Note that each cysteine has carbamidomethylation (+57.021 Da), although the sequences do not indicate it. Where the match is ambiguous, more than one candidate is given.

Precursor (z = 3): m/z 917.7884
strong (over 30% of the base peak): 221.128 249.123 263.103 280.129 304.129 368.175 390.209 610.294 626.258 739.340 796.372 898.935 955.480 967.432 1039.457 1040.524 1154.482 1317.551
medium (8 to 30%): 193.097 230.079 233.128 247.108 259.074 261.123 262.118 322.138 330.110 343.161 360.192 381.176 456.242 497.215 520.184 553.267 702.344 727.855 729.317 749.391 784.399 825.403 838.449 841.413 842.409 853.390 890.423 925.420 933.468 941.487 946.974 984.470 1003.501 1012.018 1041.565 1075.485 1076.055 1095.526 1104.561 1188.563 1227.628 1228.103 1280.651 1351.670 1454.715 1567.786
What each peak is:
m/z 221.128: int. TF-CO
m/z 230.079: int. ND
m/z 233.128: int. PY-CO
m/z 249.123: int. TF
m/z 261.123: int. PY
m/z 262.118: y2-H2O
m/z 263.103: y2-NH3
m/z 280.129: y2
m/z 304.129: int. GYT-H2O
m/z 322.138: int. GYT
m/z 343.161: int. IND
m/z 360.192: int. PYV
m/z 368.175: b3
m/z 381.176: y3
m/z 456.242: int. INDL
m/z 497.215: b4
m/z 626.258: b5
m/z 702.344: int. PYVIND
m/z 727.855: b12^2
m/z 729.317: y7
m/z 739.340: b6
m/z 784.399: b13^2
m/z 841.413: b14^2
m/z 842.409: y8
m/z 853.390: b7
m/z 890.423: b15-NH3^2
m/z 898.935: b15^2
m/z 941.487: y17-NH3^2
m/z 946.974: b16-NH3^2
m/z 955.480: y9
m/z 967.432: b8
m/z 1003.501: b17-NH3^2
m/z 1012.018: b17^2
m/z 1040.524: b18^2
m/z 1076.055: b19^2
m/z 1095.526: b9
m/z 1104.561: b20^2
m/z 1227.628: b22-H2O^2
m/z 1228.103: b22-NH3^2
m/z 1454.715: b12
m/z 1567.786: b13
Likeliest peptide: MVHEELNNKPYVINDLLGAGYTFN
Confidence in the match: high, 99%
Modifications: none; Molecular formula: C124H187N31O38S; Measured neutral mass: 2750.343 Da; Cleavage: one end was not made by the enzyme; Stretches of unproven order: M1-H3, P10-V12, F23-N24

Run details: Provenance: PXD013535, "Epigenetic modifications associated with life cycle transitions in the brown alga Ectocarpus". Taxon: Ectocarpus siliculosus. Sample details: strain: Ec32; material: histones from isolated nuclei; extract: acid-extracted histones, SDS-PAGE gel band, protease digest. Digestion was done with trypsin. Which instrument and fragmentation? Q Exactive HF-X and HCD.